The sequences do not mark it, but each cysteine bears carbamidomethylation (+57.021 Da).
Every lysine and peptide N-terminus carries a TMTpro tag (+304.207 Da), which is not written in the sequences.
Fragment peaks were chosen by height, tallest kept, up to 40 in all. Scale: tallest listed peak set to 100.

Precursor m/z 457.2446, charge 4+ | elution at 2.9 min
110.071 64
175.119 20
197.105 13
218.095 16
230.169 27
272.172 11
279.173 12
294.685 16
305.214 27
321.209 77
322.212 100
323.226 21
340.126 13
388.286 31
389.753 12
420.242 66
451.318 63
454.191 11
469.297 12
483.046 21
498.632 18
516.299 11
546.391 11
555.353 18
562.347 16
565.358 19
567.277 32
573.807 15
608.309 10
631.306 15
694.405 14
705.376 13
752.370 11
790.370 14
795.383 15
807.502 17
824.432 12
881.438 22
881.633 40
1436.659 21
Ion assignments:
mz,ion
110.07,imm(H)
305.21,tag ion
340.13,int(DSH)
420.24,b1
451.32,y1
516.30,y6++
565.36,y2
567.28,b2
573.81,y7++
631.31,b8++
694.41,y3
795.38,b4
807.50,y4
Candidate: DM(ox)LDSHLENK [99%]
Chemical formula: C65[13C]14H130N16[15N]4O26S
Mass error: -2.4 ppm
Bond coverage: 8 of 9
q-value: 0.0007
Protein: NIF3-like protein 1 (NIF3L1, Q9GZT8)
Measured neutral mass: 1824.949 Da
Order not shown by the fragments: S5-H6

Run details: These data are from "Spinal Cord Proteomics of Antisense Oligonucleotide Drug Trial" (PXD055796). Derived from Homo sapiens. Conditions of this sample: run type: fraction series; material: spinal cord tissue; extract: high-pH reversed-phase peptide fraction; fraction: 54. Proteins were digested with trypsin. Fragmentation: HCD; instrument: Orbitrap Astral.